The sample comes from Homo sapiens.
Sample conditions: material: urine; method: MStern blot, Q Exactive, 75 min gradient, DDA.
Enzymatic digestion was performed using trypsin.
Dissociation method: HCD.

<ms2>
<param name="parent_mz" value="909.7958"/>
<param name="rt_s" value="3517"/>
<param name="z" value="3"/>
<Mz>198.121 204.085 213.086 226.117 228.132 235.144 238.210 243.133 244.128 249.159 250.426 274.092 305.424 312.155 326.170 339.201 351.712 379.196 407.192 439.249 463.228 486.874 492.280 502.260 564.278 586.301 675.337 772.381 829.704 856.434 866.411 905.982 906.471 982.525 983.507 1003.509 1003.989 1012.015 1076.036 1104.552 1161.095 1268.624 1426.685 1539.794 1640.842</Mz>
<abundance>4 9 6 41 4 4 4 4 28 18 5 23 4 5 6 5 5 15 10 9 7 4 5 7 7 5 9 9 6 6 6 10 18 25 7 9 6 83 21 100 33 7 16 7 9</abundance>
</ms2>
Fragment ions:
  463.228 y4+
  564.278 y5+
  1268.624 y12+
  1426.685 y14+
  1539.794 y15+
  1640.842 y16+
  856.434 y17++
  905.982 y18++
  1012.015 y20++
  1076.036 y22++
  1104.552 y23++
  1161.095 y24++
  244.128 b3+
  407.192 b4+
  1003.509 y20-NH3++
  226.117 b3-H2O+
  502.260 b5-H2O+
  379.196 a4+
  213.086 internal PD
  228.132 internal IGG
  312.155 internal PDV
ID: GSVYIGGAPDVATLTGGRFSSGITGC(+57.02)VK (prob. 90%)
Molecular formula: C118H191N33O39S; Calculated mass: 2726.3698 Da; Error: -1.5 ppm; Intensity explained: 69%; Cleavages seen: 13 of 27; From protein: Basement membrane-specific heparan sulfate proteoglycan core protein (HSPG2, P98160)